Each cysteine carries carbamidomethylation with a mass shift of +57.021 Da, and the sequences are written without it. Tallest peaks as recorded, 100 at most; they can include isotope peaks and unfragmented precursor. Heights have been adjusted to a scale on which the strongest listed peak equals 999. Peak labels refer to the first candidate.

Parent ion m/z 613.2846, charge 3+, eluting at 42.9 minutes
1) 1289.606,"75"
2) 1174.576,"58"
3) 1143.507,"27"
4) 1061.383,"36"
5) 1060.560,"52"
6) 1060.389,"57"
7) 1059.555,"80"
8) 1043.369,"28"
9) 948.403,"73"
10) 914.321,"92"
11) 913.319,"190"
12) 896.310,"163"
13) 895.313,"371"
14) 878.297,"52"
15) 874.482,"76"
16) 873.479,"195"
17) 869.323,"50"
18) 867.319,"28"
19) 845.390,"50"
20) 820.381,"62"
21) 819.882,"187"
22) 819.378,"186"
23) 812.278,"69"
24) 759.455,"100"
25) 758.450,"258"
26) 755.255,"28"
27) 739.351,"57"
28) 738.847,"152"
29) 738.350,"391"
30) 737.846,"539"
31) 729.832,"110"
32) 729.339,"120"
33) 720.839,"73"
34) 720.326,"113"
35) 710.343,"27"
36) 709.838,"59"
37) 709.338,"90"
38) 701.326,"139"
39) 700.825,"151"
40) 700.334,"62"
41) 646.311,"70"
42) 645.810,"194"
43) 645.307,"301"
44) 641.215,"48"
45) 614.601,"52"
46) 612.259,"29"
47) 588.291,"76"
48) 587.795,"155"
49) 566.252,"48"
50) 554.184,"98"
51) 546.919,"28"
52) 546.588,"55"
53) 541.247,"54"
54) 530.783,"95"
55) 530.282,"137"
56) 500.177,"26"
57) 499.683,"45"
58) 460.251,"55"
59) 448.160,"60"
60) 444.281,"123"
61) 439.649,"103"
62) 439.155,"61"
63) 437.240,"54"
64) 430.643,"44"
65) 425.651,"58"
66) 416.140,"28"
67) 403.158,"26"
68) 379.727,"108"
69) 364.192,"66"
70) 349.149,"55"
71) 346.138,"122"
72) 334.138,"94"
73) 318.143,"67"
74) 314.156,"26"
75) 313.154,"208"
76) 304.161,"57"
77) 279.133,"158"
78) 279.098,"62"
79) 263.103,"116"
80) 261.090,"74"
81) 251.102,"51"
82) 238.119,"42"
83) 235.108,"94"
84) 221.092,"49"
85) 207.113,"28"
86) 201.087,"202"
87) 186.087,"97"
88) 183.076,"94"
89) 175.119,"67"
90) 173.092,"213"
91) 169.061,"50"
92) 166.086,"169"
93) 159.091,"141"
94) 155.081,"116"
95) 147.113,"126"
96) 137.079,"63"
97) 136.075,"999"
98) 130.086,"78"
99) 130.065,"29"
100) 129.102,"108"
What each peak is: 147.11 -> y1 | 444.28 -> y4 | 758.45 -> y7 | 379.73 -> y7^2 | 873.48 -> y8 | 437.24 -> y8^2 | 1059.56 -> y9 | 530.28 -> y9^2 | 1174.58 -> y10 | 587.80 -> y10^2 | 1289.61 -> y11 | 645.31 -> y11^2 | 709.34 -> y12^2 | 737.85 -> y13^2 | 819.38 -> y14^2 | 546.59 -> y14^3 | 201.09 -> b2 | 129.10 -> y1-H2O | 130.09 -> y1-NH3 | 700.33 -> y12-H2O^2 | 700.83 -> y12-NH3^2 | 729.34 -> y13-NH3^2 | 183.08 -> b2-H2O | 346.14 -> b3-H2O | 403.16 -> b4-H2O | 173.09 -> a2 | 186.09 -> internal GQ | 207.11 -> internal AY-CO | 221.09 -> internal YG | 235.11 -> internal AY | 349.15 -> internal YGQ | 416.14 -> internal GQDD | 136.08 -> imm Y | 159.09 -> imm W | 137.08 -> imm Y iso1 | 530.78 -> y9^2 iso1 | 546.92 -> y14^3 iso1 | 645.81 -> y11^2 iso1 | 646.31 -> y11^2 iso2 | 701.33 -> y12-NH3^2 iso1 | 709.84 -> y12^2 iso1 | 710.34 -> y12^2 iso2 | 738.35 -> y13^2 iso1 | 738.85 -> y13^2 iso2 | 739.35 -> y13^2 iso3 | 759.46 -> y7 iso1 | 819.88 -> y14^2 iso1 | 820.38 -> y14^2 iso2 | 874.48 -> y8 iso1 | 1060.56 -> y9 iso1
Rank 1: EAYGQDDWN[+0.9840]GTRPSLK, secure
PTMs: deamidation on N9; Formula: C79H116N22O29; Calculated mass: 1836.8279 Da; Intensity explained: 64%; From protein: KH domain-containing, RNA-binding, signal transduction-associated protein 1 (KHDRBS1, Q07666); Location: 409-424; Protein's organism: Homo sapiens; Neutral mass: 1836.832 Da; Order taken from the database: E1-A2, G10-R12, P13-L15

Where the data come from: Derived from Homo sapiens. Fragmentation type: HCD.